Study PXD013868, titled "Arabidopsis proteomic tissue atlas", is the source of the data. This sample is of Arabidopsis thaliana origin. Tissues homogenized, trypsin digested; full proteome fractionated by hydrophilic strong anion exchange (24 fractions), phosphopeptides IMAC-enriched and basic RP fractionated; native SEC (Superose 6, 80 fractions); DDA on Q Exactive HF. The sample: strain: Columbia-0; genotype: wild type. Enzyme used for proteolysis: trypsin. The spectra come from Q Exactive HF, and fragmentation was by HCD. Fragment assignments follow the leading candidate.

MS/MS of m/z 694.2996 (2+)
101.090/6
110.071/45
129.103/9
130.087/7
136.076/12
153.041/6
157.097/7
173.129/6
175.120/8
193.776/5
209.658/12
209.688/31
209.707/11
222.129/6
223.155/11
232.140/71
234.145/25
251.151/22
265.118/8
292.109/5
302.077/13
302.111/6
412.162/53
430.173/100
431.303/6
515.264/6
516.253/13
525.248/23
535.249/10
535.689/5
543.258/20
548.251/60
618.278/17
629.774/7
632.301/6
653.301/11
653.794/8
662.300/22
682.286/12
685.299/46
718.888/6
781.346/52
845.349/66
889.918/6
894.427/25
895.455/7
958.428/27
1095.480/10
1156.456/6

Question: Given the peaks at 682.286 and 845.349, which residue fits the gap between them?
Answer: A gap of 163.063 fits tyrosine (Y), residue mass 163.063.

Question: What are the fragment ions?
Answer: 175.120 = y1 +R; 232.140 = y2 +G; 535.249 = y5 +TSD; 682.286 = y6 +M[Oxidation]; 845.349 = y7 +Y; 958.428 = y8 +I; 1095.480 = y9 +H; 548.251 = y9++; 629.774 = y10++ +Y; 430.173 = b3 +EYH; 543.258 = b4 +I; 1156.456 = b9; 781.346 = y7-CH4SO; 516.253 = y9-CH4SO++; 412.162 = b3-H2O; 525.248 = b4-H2O; 265.118 = a2; 515.264 = a4; 662.300 = p-CH4SO++; 685.299 = p-H2O++; 223.155 = internal HI-CO; 251.151 = internal HI; 110.071 = H immonium; 136.076 = Y immonium

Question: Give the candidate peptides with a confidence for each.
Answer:
  EYHIYM[Oxidation]TSDGR (0.99)

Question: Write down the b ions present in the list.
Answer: b3, b4 and b9.

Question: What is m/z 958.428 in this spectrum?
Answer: m/z 958.428 is due to y8, that is, the last 8 residues (IYMTSDGR), charge 1+.

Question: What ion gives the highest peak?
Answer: The identity of the m/z 430.173 peak is b3: the first 3 residues (EYH), charge 1+.